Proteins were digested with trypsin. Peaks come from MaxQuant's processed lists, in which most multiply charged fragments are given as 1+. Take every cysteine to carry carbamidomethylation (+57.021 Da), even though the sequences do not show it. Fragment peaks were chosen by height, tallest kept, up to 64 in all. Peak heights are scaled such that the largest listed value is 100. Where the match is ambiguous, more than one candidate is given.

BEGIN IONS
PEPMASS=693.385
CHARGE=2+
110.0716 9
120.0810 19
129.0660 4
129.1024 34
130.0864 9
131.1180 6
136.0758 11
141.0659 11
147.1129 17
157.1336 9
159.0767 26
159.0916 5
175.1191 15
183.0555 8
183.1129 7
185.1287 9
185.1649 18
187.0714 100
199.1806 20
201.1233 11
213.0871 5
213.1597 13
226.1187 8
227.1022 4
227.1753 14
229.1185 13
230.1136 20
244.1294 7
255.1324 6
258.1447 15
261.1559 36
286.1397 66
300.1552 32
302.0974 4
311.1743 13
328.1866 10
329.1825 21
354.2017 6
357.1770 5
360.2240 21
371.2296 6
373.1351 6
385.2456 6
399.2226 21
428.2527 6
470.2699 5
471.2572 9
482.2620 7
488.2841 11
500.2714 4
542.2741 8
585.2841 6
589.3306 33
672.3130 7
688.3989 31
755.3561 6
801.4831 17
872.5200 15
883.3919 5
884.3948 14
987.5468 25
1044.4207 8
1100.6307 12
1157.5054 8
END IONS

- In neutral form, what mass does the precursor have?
  It is 1384.755 Da, since (m/z − 1.00728) × 2 gives that value.

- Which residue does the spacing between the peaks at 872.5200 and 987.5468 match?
  The two peaks differ by 115.0268; this matches aspartate (D), residue mass 115.0269.

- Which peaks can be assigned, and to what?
  147.1129 = y1 +K; 261.1559 = y2 +N; 360.2240 = y3 +V; 488.2841 = y4 +Q; 589.3306 = y5 +T; 688.3989 = y6 +V; 801.4831 = y7 +I; 872.5200 = y8 +A; 987.5468 = y9 +D; 1100.6307 = y10 +L; 187.0714 = b2 +GE; 286.1397 = b3 +V; 399.2226 = b4 +L; 585.2841 = b6 +DA; 129.1024 = y1-18; 130.0864 = y1-17; 244.1294 = y2-17; 470.2699 = y4-18; 471.2572 = y4-17; 428.2527 = y8-17(2+); 159.0767 = a2; 258.1447 = a3; 371.2296 = a4; 157.1336 = int(AI-28); 183.1129 = int(VT-18); 185.1287 = int(AI); 185.1649 = int(VL-28); 201.1233 = int(VT); 213.1597 = int(VL); 229.1185 = int(EV); 230.1136 = int(TQ); 300.1552 = int(LDA); 328.1866 = int(VLD); 329.1825 = int(VTQ); 385.2456 = int(AIVT)

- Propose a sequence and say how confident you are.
  GEVLDAIVTQVNK (prob. 0.99)

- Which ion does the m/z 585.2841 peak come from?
  The peak at m/z 585.2841 is the ion b6, which here means the first 6 residues (GEVLDA), charge 1+.